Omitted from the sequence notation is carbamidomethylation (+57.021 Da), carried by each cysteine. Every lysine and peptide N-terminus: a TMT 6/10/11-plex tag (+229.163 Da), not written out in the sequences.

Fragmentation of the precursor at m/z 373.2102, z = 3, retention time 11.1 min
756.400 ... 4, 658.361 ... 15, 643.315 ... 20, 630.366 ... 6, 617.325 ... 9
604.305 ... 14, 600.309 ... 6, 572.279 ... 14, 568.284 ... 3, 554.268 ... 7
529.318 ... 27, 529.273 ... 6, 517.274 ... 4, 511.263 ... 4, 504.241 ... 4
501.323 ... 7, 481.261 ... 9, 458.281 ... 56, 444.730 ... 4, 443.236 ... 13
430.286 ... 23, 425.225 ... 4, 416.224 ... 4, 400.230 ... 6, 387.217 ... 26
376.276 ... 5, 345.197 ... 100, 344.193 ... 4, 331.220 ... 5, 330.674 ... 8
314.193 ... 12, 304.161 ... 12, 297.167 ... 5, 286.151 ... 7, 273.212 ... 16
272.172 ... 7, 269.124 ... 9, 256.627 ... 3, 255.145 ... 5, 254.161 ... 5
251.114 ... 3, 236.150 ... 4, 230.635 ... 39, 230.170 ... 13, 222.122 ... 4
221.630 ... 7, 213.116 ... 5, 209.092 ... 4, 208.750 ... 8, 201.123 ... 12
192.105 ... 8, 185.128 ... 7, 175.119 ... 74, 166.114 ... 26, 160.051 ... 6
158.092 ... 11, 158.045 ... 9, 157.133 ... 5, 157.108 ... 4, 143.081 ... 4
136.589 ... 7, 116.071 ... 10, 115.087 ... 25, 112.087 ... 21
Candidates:
- DLAEERR (0.99)
Chemical formula: C43[13C]4H81N14[15N]O16
Mass error: -0.2 ppm
Share of listed intensity explained: 68%
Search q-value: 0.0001
Measured neutral mass: 1116.609 Da
Residues whose order the peaks leave open: none
Peak assignments:
- y1, 175.119
- y2, 331.220
- y2++, 166.114
- y3++, 230.635
- y5++, 330.674
- y6++, 387.217
- b1, 345.197
- b2, 458.281
- b3, 529.318
- b4, 658.361
- y1-H2O, 157.108
- y1-NH3, 158.092
- y2-NH3, 314.193
- y3-NH3, 443.236
- y3-H2O++, 221.630
- y3-NH3++, 222.122
- y4-NH3, 572.279
- y4-H2O++, 286.151
- y5-NH3, 643.315
- y6-NH3, 756.400
- a2, 430.286
- a3, 501.323
- a4, 630.366
- int(LA-CO), 157.133
- int(LA), 185.128
- R-NH3 immonium, 112.087
- whole tag, 230.170

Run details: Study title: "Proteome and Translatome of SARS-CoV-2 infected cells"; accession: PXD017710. In terms of species, the sample is from Homo sapiens. Sample conditions: run type: fraction series; material: cells; fraction: 1. Protein digestion was performed with trypsin. Recorded with HCD fragmentation (instrument: Q Exactive HF).